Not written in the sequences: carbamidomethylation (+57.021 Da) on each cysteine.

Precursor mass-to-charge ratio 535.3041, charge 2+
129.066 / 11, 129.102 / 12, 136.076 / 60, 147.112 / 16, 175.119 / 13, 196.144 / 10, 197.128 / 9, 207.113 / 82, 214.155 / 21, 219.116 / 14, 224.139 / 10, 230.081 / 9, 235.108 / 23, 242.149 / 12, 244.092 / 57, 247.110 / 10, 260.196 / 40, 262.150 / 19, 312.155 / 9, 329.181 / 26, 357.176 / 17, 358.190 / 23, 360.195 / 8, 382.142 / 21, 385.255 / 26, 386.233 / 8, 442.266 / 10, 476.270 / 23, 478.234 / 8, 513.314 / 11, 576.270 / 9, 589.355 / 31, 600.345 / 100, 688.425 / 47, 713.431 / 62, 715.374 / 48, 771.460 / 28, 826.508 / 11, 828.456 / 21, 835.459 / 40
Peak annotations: [(175.119, "y(1) +R"), (385.255, "y(3) +PL"), (513.314, "y(4) +Q"), (600.345, "y(5) +S"), (713.431, "y(6) +L"), (826.508, "y(7) +L"), (129.066, "b(2) +AG"), (244.092, "b(3) +D"), (357.176, "b(4) +L"), (329.181, "a(4)"), (442.266, "int LLSQ")]
Candidate: AGDLLSQPLR
Confidence: 0.99
Modifications: none
Calculated monoisotopic mass: 1068.5928 Da
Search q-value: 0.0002
Protein match: Uncharacterized protein (AXG93_2338s1200, A0A176VJ29)
Organism: Marchantia polymorpha
Precursor neutral mass: 1068.594 Da
Order taken from the database: A1-G2, P8-L9

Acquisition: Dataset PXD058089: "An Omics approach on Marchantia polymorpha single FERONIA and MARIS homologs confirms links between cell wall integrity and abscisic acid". Sample source (organism): Marchantia polymorpha. Sample details: run type: fraction series; material: thallus with rhizoids; pooled conditions: Tak-1, Tak-2, Mpfer-1, Mpmri-1; extract: strong cation exchange fractionation; fraction: SCX fraction 6. Cleaved with trypsin. Fragmentation: HCD; instrument: Q Exactive Plus.